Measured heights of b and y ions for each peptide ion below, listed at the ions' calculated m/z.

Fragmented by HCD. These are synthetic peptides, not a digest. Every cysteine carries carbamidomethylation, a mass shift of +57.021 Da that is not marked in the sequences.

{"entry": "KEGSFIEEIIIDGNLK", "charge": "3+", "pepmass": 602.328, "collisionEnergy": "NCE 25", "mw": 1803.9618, "mz": [147.113,386.732,396.200,431.261,460.722,517.264,546.288,549.267,573.806,659.372,662.351,772.456,791.393,920.436,1033.520,1146.604], "intensity": [6,7,7,6,7,25,42,7,22,100,19,75,9,67,45,6], "annotation": ["y1","y7++","b7++","y4","b8++","b9++","y5","b5","b10++","y6","b6","y7","b7","b8","b9","b10"]}

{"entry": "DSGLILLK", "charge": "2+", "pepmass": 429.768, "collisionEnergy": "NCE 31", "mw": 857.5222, "mz": [147.113,203.066,260.088,260.197,372.255,373.172,373.281,486.256,486.365,599.449,656.471,743.503], "intensity": [46,36,13,43,4,13,47,4,58,22,100,10], "annotation": ["y1","b2","b3","y2","y7++","b4","y3","b5","y4","y5","y6","y7"]}

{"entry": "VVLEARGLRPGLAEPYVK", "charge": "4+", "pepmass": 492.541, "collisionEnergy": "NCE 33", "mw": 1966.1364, "mz": [147.113,199.144,246.181,409.245,487.271,506.297,509.632,552.646,590.340,623.363,635.340,650.375,666.909,668.409,706.377,731.430,861.489,973.535], "intensity": [17,10,9,1,1,8,12,5,100,57,1,1,1,1,1,3,7,1], "annotation": ["y1","b2","y2","y3","y9++","y4","y14+++","y15+++","y16+++","y17+++","y5","y12++","b13++","b6","y6","b14++","b16++","y9"]}

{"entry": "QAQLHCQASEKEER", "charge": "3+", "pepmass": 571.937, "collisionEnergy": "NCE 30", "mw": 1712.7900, "mz": [175.119,200.103,281.153,304.162,328.162,345.674,369.671,389.190,433.204,433.701,441.246,469.219,488.738,561.299,568.754,578.305,637.283,690.342,693.825,705.825,738.335,757.854,770.346,777.374,793.373,848.411,976.469,1136.500,1153.505], "intensity": [13,15,7,32,9,2,8,11,16,2,2,2,3,30,59,2,100,17,43,2,7,37,2,38,28,22,10,15,1], "annotation": ["y1","b2","y4++","y2","b3","y5++","b6++","y6++","y3","b7++","b4","b8++","y8++","y4","y9++","b5","y10++","y5","y11++","b12++","b6","y12++","b13++","y6","y13++","y7","y8","y9","b10"]}

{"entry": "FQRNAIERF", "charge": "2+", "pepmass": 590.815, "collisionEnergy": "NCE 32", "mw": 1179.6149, "mz": [166.086,276.134,322.187,432.235,451.230,453.251,508.275,517.281,546.278,564.314,617.315,635.351,730.399,749.394,859.442], "intensity": [3,4,6,2,2,1,9,100,2,2,3,3,6,7,10], "annotation": ["y1","b2","y2","b3","y3","y7++","b8++","y8++","b4","y4","b5","y5","b6","y6","b7"]}

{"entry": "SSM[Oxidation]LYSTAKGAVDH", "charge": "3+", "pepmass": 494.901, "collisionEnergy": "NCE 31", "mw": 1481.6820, "mz": [156.077,175.071,271.104,313.666,322.107,349.185,370.172,399.709,435.191,441.209,443.225,498.231,524.757,581.299,626.326,654.816,697.363,698.332,798.410,885.442,1048.506], "intensity": [100,30,23,9,22,4,7,11,5,3,55,52,80,92,18,46,12,12,14,33,14], "annotation": ["y1","b2","y2","y6++","b3","y7++","y3","y8++","b4","y4","y9++","y5","y10++","y11++","y6","y12++","y7","y13++","y8","y9","y10"]}

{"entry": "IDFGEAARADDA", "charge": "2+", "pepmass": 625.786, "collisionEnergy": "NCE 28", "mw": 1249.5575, "mz": [205.082,229.118,376.187,391.146,409.686,430.717,433.208,438.196,511.731,523.749,547.247,562.251,569.244,581.262,618.284,633.288,689.321,704.325,818.364,860.426,875.385,931.463,1022.454,1046.490,1137.481,1161.517], "intensity": [12,100,13,3,4,1,7,1,57,2,20,8,2,6,41,3,68,2,37,6,89,3,72,5,47,1], "annotation": ["y2","b2","b3","y4","y8++","b8++","b4","y9++","y10++","b10++","y5","b5","y11++","b11++","y6","b6","y7","b7","y8","b8","y9","b9","y10","b10","y11","b11"]}

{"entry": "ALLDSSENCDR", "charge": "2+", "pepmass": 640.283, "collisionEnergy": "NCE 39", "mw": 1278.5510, "mz": [175.119,185.128,290.146,298.213,450.177,564.219,693.262,780.294,867.326,982.353,1095.437], "intensity": [57,76,8,2,10,40,22,34,100,93,47], "annotation": ["y1","b2","y2","b3","y3","y4","y5","y6","y7","y8","y9"]}

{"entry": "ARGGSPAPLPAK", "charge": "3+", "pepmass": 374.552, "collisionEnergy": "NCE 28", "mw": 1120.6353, "mz": [147.113,218.150,263.173,263.640,299.159,315.203,428.287,429.220,525.340,596.377,597.310], "intensity": [20,7,23,83,6,100,11,84,72,4,23], "annotation": ["y1","y2","y5++","b6++","b7++","y3","y4","b5","y5","y6","b7"]}